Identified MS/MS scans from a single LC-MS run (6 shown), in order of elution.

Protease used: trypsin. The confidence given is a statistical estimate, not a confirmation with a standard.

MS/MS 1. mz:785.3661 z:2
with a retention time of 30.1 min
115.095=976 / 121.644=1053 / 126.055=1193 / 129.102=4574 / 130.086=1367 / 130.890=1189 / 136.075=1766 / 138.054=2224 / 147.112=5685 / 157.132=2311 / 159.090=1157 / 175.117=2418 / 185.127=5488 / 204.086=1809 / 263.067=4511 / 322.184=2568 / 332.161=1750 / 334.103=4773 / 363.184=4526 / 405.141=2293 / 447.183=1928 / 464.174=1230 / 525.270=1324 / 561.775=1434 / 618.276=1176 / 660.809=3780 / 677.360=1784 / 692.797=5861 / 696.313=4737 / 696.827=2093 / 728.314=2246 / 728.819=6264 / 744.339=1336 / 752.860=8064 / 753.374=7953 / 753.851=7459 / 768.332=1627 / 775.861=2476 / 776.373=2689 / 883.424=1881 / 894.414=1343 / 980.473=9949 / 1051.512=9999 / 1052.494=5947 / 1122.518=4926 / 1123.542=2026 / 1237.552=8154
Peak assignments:
147.112,y1 +K
363.184,y3 +SE
677.360,y5 +WK
980.473,y8 +SSE
1051.512,y9 +A
1122.518,y10 +A
561.775,y10(2+)
1237.552,y11 +D
692.797,y12(2+) +M(+15.99)
728.314,y13(2+) +A
185.127,b2 +IA
332.161,b3 +M(+15.99)
447.183,b4 +D
129.102,y1-H2O
130.086,y1-NH3
157.132,a2
752.860,precursor-CH4SO(2+)
775.861,precursor-H2O(2+)
263.067,internal-M(+15.99)D
334.103,internal-AM(+15.99)D
405.141,internal-AM(+15.99)DA
159.090,W immonium
728.819,y13(2+) isotope
Best candidate: IAM(+15.99)DAASSEWKSEK with an M+1 precursor
Chance of being right: 99%

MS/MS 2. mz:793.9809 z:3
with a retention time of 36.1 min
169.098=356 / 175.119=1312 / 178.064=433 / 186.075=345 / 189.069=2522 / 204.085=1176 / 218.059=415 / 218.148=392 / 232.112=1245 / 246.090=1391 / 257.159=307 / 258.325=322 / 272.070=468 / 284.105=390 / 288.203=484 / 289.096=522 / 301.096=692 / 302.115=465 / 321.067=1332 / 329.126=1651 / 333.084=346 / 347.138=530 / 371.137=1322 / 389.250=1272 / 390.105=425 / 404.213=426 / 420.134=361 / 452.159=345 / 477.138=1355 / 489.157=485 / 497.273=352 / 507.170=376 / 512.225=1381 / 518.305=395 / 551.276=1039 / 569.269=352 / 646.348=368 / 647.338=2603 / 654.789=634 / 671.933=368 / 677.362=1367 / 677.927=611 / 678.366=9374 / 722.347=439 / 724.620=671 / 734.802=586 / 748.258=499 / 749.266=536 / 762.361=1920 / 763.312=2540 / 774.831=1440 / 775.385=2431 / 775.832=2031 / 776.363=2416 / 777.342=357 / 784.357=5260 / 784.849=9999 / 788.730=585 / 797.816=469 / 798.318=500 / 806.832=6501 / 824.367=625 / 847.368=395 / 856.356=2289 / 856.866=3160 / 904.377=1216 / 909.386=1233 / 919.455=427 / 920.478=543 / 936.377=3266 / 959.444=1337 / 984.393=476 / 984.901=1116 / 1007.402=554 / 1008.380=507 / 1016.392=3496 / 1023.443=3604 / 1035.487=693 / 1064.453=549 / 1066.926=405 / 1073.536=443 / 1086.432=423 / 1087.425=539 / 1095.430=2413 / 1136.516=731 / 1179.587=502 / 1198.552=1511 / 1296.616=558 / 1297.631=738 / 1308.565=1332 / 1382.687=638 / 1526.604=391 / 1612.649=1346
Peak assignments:
389.250,y3 +NKK
647.338,y5 +EE
762.361,y6 +D
909.386,y7 +M(+15.99)
1023.443,y8 +N
512.225,y8(2+)
1136.516,y9 +I
1308.565,y11 +GD
654.789,y11(2+)
734.802,y12(2+) +C(+57.02)
763.312,y13(2+) +G
1612.649,y14 +S
806.832,y14(2+)
856.356,y15(2+) +V
936.377,y16(2+) +C(+57.02)
1016.392,y17(2+) +C(+57.02)
1066.926,y18(2+) +T
1095.430,y19(2+) +G
189.069,b2 +GM
246.090,b3 +G
347.138,b4 +T
507.170,b5 +C(+57.02)
959.444,y8-CH4SO
774.831,y14-CH4SO(2+)
797.816,y14-H2O(2+)
798.318,y14-NH3(2+)
824.367,y15-CH4SO(2+)
847.368,y15-H2O(2+)
904.377,y16-CH4SO(2+)
984.393,y17-CH4SO(2+)
1007.402,y17-H2O(2+)
1086.432,y19-H2O(2+)
329.126,b4-H2O
489.157,b5-H2O
748.258,b7-H2O
333.084,internal-C(+57.02)GD
390.105,internal-GC(+57.02)GD
420.134,internal-C(+57.02)C(+57.02)V
749.266,b7-H2O isotope
984.901,y17-CH4SO(2+) isotope
Best candidate: GMGTC(+57.02)C(+57.02)VSGC(+57.02)GDINM(+15.99)DEENKK with an M+2 precursor
Chance of being right: 99%

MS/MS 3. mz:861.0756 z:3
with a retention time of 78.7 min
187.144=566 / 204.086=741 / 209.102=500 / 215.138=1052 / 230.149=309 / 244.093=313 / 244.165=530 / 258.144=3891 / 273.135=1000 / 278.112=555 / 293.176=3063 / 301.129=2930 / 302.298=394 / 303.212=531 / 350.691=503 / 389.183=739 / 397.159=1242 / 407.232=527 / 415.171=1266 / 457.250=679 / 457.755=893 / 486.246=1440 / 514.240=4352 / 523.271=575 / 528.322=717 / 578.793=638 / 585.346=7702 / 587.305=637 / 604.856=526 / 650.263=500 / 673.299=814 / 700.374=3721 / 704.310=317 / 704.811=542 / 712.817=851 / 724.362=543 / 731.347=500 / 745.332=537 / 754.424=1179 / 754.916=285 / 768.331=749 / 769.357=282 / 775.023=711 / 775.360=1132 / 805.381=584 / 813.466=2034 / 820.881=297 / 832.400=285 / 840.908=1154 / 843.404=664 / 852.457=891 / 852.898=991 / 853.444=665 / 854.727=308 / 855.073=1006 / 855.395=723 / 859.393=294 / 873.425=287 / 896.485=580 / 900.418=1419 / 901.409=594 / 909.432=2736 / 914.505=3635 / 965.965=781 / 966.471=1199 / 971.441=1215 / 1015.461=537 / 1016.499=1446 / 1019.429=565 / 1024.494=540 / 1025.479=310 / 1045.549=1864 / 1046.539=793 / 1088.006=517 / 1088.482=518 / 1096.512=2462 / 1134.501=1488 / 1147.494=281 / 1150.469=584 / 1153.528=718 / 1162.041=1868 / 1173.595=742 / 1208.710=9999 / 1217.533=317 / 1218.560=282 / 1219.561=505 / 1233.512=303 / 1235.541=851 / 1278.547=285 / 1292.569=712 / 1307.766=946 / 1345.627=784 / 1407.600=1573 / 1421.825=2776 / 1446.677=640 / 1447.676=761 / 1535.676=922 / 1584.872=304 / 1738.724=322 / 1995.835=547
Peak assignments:
303.212,y2 +RK
528.322,y4 +PQ
585.346,y5 +G
293.176,y5(2+)
700.374,y6 +D
350.691,y6(2+)
813.466,y7 +L
407.232,y7(2+)
914.505,y8 +T
457.755,y8(2+)
1045.549,y9 +M
523.271,y9(2+)
1173.595,y10 +Q
587.305,y10(2+)
1345.627,y12 +GD
1446.677,y13 +T
805.381,y14(2+) +Y
840.908,y15(2+) +A
909.432,y16(2+) +H
965.965,y17(2+) +I
1016.499,y18(2+) +T
1096.512,y19(2+) +C(+57.02)
1162.041,y20(2+) +M
775.023,y20(3+)
1218.560,y21(2+) +I
258.144,b3 +SGI
389.183,b4 +M
650.263,b6 +C(+57.02)T
900.418,b8 +IH
971.441,b9 +A
1134.501,b10 +Y
1235.541,b11 +T
1292.569,b12 +G
1407.600,b13 +D
704.310,b13(2+)
1535.676,b14 +Q
768.331,b14(2+)
1995.835,b18
1217.533,b22(2+)
896.485,y8-H2O
578.793,y10-NH3(2+)
832.400,y15-NH3(2+)
1088.006,y19-NH3(2+)
1153.528,y20-NH3(2+)
745.332,b7-H2O
230.149,a3
854.727,precursor-H2O(3+)
855.073,precursor-NH3(3+)
187.144,internal-TI-CO
209.102,internal-HA
215.138,internal-TI
244.093,internal-DQ
704.811,b13(2+) isotope
775.360,y20(3+) isotope
966.471,y17(2+) isotope
1447.676,y13 isotope
Best candidate: SGIMC(+57.02)TIHAYTGDQMTLDGPQRK with an M+1 precursor
Chance of being right: 99%

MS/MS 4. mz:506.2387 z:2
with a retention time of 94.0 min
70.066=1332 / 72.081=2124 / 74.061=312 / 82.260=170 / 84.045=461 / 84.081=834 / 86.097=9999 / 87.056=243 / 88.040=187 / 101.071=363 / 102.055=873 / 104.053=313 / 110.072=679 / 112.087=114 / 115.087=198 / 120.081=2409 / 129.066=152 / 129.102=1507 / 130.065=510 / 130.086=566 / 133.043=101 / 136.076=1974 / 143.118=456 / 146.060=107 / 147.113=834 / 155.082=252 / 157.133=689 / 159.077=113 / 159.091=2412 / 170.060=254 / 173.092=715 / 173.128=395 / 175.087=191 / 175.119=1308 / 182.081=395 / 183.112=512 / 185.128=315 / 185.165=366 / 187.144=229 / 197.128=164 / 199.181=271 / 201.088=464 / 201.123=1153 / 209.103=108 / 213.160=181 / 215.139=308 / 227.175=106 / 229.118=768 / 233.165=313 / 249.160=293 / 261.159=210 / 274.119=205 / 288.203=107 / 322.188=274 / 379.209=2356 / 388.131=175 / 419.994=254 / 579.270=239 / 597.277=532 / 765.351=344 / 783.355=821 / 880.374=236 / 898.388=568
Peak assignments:
175.119,y1 +R
322.188,y2 +F
379.209,y3 +G
597.277,y4 +W(+31.99)
783.355,y5 +W
898.388,y6 +D
229.118,b2 +ID
579.270,y4-H2O
880.374,y6-H2O
201.123,a2
86.097,L/I immonium
88.040,D immonium
112.087,R-NH3 immonium
120.081,F immonium
159.091,W immonium
Best candidate: IDWW(+31.99)GFR
Chance of being right: 90%

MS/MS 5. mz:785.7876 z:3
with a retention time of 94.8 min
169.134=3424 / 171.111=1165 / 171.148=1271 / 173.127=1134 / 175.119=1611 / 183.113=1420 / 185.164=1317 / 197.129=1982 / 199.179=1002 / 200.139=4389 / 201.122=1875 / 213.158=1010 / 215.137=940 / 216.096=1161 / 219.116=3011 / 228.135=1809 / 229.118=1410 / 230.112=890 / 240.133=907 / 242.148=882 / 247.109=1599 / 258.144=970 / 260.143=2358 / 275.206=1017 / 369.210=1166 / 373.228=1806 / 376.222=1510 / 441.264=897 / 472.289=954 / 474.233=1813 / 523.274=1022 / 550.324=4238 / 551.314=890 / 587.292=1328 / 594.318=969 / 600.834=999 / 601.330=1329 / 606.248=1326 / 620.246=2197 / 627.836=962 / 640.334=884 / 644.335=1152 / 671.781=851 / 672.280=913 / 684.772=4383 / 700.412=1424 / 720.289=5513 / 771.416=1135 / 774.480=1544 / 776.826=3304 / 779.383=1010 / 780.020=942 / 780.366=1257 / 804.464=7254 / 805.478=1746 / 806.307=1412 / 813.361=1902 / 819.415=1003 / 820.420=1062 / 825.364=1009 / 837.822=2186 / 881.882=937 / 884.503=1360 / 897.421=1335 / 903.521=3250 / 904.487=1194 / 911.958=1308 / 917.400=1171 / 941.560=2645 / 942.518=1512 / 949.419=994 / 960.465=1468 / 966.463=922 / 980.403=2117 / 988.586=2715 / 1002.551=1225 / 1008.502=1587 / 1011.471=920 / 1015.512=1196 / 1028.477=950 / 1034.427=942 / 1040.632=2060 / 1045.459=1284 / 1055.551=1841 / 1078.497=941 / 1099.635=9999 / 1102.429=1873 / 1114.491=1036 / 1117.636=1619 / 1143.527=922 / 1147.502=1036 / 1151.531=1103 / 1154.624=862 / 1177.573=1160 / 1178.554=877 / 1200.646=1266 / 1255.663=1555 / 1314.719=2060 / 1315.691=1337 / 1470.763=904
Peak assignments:
275.206,y2 +KK
774.480,y7
903.521,y8 +E
1099.635,y10 +PV
550.324,y10(2+)
600.834,y11(2+) +T
1314.719,y12 +N
771.416,y15(2+) +AGV
260.143,b2 +MK
373.228,b3 +L
472.289,b4 +V
601.330,b5 +E
700.412,b6 +V
941.560,b9 +IAG
1040.632,b10 +V
228.135,b4-NH3(2+)
Best candidate: MKLVEVIAGVNTPVETVDAIKK with an M+1 precursor
Chance of being right: 95%

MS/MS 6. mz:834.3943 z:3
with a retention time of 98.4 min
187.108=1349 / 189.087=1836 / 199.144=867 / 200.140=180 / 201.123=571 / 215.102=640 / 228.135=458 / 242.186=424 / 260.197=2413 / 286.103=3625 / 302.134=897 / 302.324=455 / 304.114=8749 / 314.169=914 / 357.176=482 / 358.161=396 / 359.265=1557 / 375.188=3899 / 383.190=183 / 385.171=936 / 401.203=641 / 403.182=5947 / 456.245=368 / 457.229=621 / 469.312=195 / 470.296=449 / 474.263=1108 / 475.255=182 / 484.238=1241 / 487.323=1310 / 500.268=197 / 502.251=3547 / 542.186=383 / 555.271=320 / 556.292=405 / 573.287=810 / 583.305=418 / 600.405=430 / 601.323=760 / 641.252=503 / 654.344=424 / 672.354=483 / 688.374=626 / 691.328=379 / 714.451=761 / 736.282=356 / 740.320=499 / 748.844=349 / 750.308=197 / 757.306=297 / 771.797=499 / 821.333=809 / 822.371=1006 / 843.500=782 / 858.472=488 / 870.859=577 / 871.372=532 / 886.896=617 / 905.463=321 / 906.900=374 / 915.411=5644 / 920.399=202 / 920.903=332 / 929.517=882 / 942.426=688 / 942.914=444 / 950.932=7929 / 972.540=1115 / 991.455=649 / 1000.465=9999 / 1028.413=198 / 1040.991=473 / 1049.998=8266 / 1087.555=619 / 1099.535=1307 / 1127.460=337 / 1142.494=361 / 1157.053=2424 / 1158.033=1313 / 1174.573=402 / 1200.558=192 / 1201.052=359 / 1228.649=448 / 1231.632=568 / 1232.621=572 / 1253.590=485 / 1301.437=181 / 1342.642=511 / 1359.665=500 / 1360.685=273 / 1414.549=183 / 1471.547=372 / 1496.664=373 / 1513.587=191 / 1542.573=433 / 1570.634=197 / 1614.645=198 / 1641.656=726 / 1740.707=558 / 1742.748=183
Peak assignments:
260.197,y2 +LK
359.265,y3 +V
487.323,y4 +Q
600.405,y5 +I
714.451,y6 +N
843.500,y7 +E
972.540,y8 +E
1087.555,y9 +D
1231.632,y11 +GS
1359.665,y12 +Q
1496.664,y13 +D(+21.98)
748.844,y13(2+)
822.371,y14(2+) +F
886.896,y15(2+) +E
915.411,y16(2+) +G
950.932,y17(2+) +A
1000.465,y18(2+) +V
1049.998,y19(2+) +V
1099.535,y20(2+) +V
1157.053,y21(2+) +D
1200.558,y22(2+) +S
189.087,b2 +TS
304.114,b3 +D
403.182,b4 +V
502.251,b5 +V
601.323,b6 +V
672.354,b7 +A
1142.494,b11
242.186,y2-H2O
469.312,y4-H2O
470.296,y4-NH3
1342.642,y12-NH3
740.320,y13-NH3(2+)
906.900,y16-NH3(2+)
942.426,y17-NH3(2+)
991.455,y18-H2O(2+)
1040.991,y19-H2O(2+)
286.103,b3-H2O
385.171,b4-H2O
484.238,b5-H2O
583.305,b6-H2O
654.344,b7-H2O
1641.656,b16-NH3
375.188,a4
187.108,internal-DV-CO
199.144,internal-VV
200.140,internal-NI-CO
215.102,internal-DV
228.135,internal-NI
302.134,internal-SDV
314.169,internal-DVV
357.176,internal-ENI
401.203,internal-SDVV
542.186,internal-EFD(+21.98)Q
1201.052,y22(2+) isotope
Best candidate: TSDVVVAGEFDQGSDEENIQVLK plus a sodium ion in place of a proton (+21.982 Da), site not determined
Chance of being right: 90%